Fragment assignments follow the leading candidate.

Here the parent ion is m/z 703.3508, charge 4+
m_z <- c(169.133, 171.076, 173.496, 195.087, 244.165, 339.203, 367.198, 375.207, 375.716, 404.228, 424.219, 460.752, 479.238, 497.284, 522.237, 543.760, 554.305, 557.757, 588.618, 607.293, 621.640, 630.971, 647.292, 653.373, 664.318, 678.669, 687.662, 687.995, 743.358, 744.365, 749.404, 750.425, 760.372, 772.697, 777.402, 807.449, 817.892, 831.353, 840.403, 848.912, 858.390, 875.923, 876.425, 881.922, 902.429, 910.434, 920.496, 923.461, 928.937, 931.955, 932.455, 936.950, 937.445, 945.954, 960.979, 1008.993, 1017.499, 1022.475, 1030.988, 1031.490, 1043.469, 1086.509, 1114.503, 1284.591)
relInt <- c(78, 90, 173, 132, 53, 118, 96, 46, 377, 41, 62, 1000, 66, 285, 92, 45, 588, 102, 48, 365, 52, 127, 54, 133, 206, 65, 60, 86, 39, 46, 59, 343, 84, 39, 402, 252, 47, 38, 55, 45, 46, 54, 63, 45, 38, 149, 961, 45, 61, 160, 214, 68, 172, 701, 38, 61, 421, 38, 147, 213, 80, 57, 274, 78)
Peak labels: {"171.08": "int(P(+15.99)G)", "195.09": "b2+", "367.20": "int(P(+15.99)GPV)", "375.72": "y8++", "404.23": "y9++", "424.22": "int(P(+15.99)GPVG)", "460.75": "y10++", "479.24": "b5+", "497.28": "y5+", "554.31": "y6+", "607.29": "b6+", "630.97": "b20+++", "647.29": "b7-NH3+", "653.37": "y7+", "664.32": "b7+", "678.67": "y22+++", "687.66": "b22+++", "688.00": "b22+++ M+1", "743.36": "y16++", "749.40": "a8+", "750.43": "y8+", "777.40": "b8+", "807.45": "y9+", "817.89": "b17++", "840.40": "y18++", "875.92": "y19++", "876.43": "y19++ M+1", "881.92": "b18++", "910.43": "b19++", "920.50": "y10+", "923.46": "y20-H2O++", "936.95": "b20-H2O++", "937.45": "b20-NH3++", "945.95": "b20++", "960.98": "y21++", "1008.99": "y22-NH3++", "1017.50": "y22++", "1022.48": "b22-NH3++", "1030.99": "b22++", "1031.49": "b22++ M+1"}
Sequence: GHNGLQGLP(+15.99)GLAGHHGDQGAP(+15.99)GPVGPAGPR - 0.90
PTMs: oxidation on P9 and oxidation on P21
Molecular formula: C119H184N42O38
Error: -0.6 ppm
Backbone bonds with an ion: 18 of 29
Measured neutral mass: 2809.374 Da

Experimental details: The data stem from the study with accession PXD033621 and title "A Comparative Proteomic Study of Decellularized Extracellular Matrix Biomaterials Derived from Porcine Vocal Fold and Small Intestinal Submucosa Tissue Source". Source organism: Sus scrofa. Digest: trypsin. The instrument was Orbitrap Fusion.